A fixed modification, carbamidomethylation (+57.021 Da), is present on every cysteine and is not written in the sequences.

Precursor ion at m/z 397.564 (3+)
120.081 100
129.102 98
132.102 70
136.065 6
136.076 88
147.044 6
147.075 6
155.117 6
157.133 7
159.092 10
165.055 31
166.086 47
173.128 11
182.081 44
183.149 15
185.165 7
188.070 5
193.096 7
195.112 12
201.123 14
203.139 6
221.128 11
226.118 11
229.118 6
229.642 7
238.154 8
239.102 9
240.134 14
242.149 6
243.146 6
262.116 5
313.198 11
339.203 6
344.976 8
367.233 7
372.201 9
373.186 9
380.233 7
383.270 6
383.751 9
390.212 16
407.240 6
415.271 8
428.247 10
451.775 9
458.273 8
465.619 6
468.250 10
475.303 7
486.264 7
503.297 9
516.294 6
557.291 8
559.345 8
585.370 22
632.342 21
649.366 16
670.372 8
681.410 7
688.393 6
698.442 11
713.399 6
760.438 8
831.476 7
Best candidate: KNFIEKVEAL - confident
Modifications: none | Elemental formula: C55H91N13O16 | Cleavages seen: 7 of 9 | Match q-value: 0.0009 | Neutral mass: 1189.670 Da | Order taken from the database: K1-N2, V7-E8
Peak identities:
132.102  y1
203.139  y2
559.345  y5
688.393  y6
243.146  b2
390.212  b3
503.297  b4
632.342  b5
760.438  b6
670.372  y6-H2O
226.118  b2-NH3
372.201  b3-H2O
373.186  b3-NH3
486.264  b4-NH3
475.303  a4
120.081  immonium F

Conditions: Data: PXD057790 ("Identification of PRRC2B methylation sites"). Organism of origin: Homo sapiens. The protease here was chymotrypsin. MS2 spectra: HCD, acquired on Q Exactive.